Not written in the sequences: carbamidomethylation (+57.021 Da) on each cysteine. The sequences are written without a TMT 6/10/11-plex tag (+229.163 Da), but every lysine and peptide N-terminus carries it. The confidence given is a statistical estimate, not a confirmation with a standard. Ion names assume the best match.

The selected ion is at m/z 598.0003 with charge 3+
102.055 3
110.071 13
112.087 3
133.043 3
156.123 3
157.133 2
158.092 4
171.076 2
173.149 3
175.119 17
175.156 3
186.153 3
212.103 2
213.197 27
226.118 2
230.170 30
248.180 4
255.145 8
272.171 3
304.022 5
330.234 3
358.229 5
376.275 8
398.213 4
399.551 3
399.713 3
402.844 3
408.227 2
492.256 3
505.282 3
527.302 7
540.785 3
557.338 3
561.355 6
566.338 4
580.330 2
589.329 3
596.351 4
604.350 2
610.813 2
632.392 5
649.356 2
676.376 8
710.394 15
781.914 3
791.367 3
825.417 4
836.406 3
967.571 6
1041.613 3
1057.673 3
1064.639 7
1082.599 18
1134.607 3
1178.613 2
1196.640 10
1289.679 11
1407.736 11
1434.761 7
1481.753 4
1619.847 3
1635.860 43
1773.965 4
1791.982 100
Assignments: p+ (1791.982), whole tag (230.170), b5+ (1082.599), y1+ (175.119), y6+ (710.394), imm H (110.071), b8+ (1407.736), b6+ (1196.640), y2-NH3+ (255.145), y10+ (1434.761), b4+ (967.571), b1+ (358.229), y5+ (596.351), y1-NH3+ (158.092), y7+ (825.417), a1+ (330.234), imm R-NH3 (112.087), y2+ (272.171), y9++ (649.356)
Candidate: QHKDDNPNLPR (almost certain, 99%)
PTMs: only the fixed ones; Calculated monoisotopic mass: 1790.9793 Da; Precursor error: -0.1 ppm; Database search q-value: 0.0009; From protein: Albumin (ALB, P02768); Taxon: Homo sapiens; Observed mass: 1790.979 Da; Stretches of unproven order: K3-D4, P7-N8

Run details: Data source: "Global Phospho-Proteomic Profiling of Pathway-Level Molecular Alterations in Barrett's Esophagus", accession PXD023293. The biological source of the sample is Homo sapiens. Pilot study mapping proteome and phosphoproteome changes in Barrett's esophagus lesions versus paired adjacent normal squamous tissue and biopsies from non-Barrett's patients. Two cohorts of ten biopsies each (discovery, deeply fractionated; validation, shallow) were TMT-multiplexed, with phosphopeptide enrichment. Conditions of this sample: material: esophageal biopsy; multiplexed: Barrett's esophagus, paired adjacent normal and non-Barrett's control biopsies. Digested with trypsin. Mass spectrometer used: Q Exactive HF-X. Fragments with a clear isotope pattern were recalculated as singly charged ions.